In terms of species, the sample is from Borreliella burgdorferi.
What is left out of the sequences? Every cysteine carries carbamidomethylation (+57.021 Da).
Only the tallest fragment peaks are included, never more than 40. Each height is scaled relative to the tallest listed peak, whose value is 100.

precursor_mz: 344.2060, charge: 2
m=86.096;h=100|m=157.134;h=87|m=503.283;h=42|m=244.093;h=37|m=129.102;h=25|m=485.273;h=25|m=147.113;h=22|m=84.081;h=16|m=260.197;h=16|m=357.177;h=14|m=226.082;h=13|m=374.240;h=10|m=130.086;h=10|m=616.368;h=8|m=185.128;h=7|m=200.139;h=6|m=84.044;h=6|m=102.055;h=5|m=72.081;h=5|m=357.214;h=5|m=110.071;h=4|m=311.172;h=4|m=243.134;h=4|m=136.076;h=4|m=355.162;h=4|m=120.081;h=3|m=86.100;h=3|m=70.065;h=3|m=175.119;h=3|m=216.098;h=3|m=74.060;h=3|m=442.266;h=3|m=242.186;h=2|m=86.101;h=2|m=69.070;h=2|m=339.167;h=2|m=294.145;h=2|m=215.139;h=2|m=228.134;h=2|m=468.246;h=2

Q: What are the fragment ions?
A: 86.096: Imm-L/I, 157.134: LA-CO internal, 244.093: b3, 129.102: y1-H2O, 147.113: y1, 84.081: Imm-K-NH3, 357.177: b4, 226.082: b3-H2O, 130.086: y1-NH3, 616.368: y6, 185.128: LA internal, 200.139: y2-H2O, 216.098: a3, 339.167: b4-H2O

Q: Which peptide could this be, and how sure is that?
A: AN[+0.9840]GILAK
ID confidence: very strong, 98%

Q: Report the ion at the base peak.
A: Peak at m/z 86.096, assigned Imm-L/I: the immonium ion of leucine or isoleucine.

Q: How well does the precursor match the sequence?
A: +1.7 ppm, based on a calculated m/z of 344.2054.

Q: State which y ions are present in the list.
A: y1 and y6.